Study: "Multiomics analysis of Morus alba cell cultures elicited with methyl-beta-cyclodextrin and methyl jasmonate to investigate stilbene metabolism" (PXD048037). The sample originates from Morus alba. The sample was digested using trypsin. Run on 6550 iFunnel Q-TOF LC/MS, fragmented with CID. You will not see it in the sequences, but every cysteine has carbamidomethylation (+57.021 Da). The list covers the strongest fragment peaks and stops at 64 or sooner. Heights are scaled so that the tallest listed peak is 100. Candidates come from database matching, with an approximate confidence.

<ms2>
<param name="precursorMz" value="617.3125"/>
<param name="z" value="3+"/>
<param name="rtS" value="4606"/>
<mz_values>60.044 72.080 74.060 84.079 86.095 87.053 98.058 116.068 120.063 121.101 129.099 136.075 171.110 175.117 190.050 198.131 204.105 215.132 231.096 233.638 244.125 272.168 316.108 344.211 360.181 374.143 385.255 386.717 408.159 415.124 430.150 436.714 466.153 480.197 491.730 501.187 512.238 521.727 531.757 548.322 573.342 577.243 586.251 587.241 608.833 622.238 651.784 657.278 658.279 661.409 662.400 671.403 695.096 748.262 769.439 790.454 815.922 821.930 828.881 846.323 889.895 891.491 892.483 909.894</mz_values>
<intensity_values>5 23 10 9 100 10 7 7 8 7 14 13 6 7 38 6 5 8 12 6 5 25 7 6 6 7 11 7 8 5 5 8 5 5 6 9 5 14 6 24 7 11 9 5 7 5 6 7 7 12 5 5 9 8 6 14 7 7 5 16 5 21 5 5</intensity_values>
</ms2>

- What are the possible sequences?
  [+42.0106]-M[+15.9949]QNEEGVITELYIPR - strong

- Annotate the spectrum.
  y1 (175.117) | y2 (272.168) | y3 (385.255) | y4 (548.322) | y5 (661.409) | y6 (790.454) | y7 (891.491) | b1 (190.050) | b7 (846.323) | y6-18^2 (386.717) | y14-18^2 (821.930) | b3-17 (415.124) | internal TE (231.096) | Imm-V (72.080) | Imm-T (74.060) | Imm-L/I (86.095) | Imm-Y (136.075)